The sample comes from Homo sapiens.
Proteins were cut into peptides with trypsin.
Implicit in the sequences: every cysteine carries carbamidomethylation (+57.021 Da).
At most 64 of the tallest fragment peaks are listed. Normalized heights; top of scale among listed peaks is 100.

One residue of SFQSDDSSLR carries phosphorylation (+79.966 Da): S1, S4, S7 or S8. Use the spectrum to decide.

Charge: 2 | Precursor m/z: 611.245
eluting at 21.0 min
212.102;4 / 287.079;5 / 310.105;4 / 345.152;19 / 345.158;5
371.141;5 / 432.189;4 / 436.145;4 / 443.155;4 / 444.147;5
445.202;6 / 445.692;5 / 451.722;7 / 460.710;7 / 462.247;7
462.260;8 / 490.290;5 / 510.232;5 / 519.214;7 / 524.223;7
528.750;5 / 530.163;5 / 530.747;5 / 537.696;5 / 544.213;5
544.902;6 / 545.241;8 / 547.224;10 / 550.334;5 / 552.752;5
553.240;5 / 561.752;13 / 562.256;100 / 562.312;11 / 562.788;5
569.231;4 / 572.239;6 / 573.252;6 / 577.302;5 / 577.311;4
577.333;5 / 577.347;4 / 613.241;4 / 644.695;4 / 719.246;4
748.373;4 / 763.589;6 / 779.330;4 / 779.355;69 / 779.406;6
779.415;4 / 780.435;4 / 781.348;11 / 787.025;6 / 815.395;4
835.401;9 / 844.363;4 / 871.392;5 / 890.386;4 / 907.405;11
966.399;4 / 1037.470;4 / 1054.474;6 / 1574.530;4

S1 bears the modification, and the peptide is S(ph)FQSDDSSLR. y7 at 779.355, y8 at 907.405 and y9 at 1054.474: consistent with S1, not with S4. Looking at y4 at 462.260, y7 at 779.355 and y8 at 907.405, the match is with S1, not with S7. The observation of y4 at 462.260, y7 at 779.355 and y8 at 907.405 is consistent with S1 and inconsistent with S8.

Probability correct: 99%
Matched peaks:
462.260: y4
577.302: y5
779.355: y7
907.405: y8
1054.474: y9
530.163: b4
890.386: y8-NH3
445.202: y8-H2O++
445.692: y8-NH3++
1037.470: y9-NH3
345.158: b3-H3PO4
432.189: b4-H3PO4
547.224: b5-H3PO4
287.079: a2
562.256: prec-H3PO4++